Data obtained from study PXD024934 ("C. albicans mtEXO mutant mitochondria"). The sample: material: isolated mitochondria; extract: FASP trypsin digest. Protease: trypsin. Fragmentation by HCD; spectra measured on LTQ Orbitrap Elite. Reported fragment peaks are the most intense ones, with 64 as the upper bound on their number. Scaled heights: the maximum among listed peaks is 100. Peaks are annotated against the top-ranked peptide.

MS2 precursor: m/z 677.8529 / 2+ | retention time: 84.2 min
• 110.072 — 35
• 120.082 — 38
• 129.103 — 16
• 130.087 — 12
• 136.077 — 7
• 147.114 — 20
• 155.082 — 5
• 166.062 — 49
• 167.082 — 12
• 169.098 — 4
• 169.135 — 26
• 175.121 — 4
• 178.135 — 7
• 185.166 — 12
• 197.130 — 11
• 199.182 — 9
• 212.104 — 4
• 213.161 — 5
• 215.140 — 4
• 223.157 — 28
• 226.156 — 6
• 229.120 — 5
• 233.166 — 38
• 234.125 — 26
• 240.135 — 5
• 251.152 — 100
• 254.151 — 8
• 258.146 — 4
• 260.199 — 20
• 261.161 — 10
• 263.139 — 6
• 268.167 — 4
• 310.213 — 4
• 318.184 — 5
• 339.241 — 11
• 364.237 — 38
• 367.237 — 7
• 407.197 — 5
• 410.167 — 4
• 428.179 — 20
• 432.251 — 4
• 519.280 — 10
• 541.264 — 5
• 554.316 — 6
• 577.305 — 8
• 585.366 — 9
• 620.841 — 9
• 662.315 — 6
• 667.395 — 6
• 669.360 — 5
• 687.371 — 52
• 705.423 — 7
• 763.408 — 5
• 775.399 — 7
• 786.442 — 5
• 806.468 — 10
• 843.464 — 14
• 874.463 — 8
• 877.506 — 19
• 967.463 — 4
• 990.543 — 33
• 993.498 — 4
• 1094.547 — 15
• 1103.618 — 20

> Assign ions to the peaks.
233.166 a2 | 120.082 immonium F | 147.114 y1 | 129.103 y1-18 | 1094.547 y10 | 130.087 y1-17 | 261.161 b2 | 577.305 y5 | 407.197 y3 | 763.408 y7 | 258.146 y2-18 | 993.498 y9

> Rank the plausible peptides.
FITTESVGLMEK (99%)
Probable co-eluting peptide: IHLFGVPASGDLK/2 at m/z 677.38, with 251.152 b2 | 260.199 y2 | 364.237 b3 | 432.251 y4 | 519.280 y5 | 667.395 b6 | 687.371 y7 | 786.442 y8 | 843.464 y9 | 1103.618 y11